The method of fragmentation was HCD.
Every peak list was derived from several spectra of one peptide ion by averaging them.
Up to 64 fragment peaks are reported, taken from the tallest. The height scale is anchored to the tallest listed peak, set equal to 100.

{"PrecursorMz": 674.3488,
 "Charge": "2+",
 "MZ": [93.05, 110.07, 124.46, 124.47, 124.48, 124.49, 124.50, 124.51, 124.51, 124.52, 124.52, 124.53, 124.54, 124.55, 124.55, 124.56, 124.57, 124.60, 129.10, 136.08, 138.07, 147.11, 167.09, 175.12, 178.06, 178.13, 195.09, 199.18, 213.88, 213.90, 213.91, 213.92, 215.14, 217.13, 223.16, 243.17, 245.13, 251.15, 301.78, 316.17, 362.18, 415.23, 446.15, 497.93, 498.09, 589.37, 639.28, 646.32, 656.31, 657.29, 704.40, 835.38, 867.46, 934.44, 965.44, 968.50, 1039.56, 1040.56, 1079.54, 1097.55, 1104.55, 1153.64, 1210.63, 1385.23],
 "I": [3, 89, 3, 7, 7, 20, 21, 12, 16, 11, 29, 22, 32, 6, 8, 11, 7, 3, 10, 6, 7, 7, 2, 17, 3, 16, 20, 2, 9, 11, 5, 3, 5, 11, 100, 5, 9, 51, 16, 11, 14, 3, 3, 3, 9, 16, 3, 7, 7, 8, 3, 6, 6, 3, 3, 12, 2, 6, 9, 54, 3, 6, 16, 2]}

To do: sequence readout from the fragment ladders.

The precursor's neutral mass is 1346.683 Da, given m/z 674.3488 and charge 2+.

y-ion ladder, read starting at the C-terminus, from H2O plus a proton (19.018):
y1 175.12: +156.10 = R
y? 589.37: +414.25 = an open gap
y? 704.40: +115.03 = D
y? 867.46: +163.06 = Y
y? 968.50: +101.04 = T
y? 1097.55: +129.05 = E
y? 1210.63: +113.08 = L/I
Subtracting the last y ion from MH+: 137.06 = H

The steps fix HLETYD{414.25}R, where a mass stands for residues that they leave open. L = Leu or Ile.

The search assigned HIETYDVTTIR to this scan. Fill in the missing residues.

VTTI weighs 414.248, for the gap of 414.25.
Whole peptide: calculated 1346.683 Da, measured 1346.683.

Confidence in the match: 99%
Assignments: H immonium = 110.07, Y immonium = 136.08, y1 = 175.12, internal-TI = 215.14, a2 = 223.16, b2 = 251.15, b3-18 = 362.18, y5 = 589.37, y6 = 704.40, y7 = 867.46, y8 = 968.50, y9-18 = 1079.54, y9 = 1097.55, y10 = 1210.63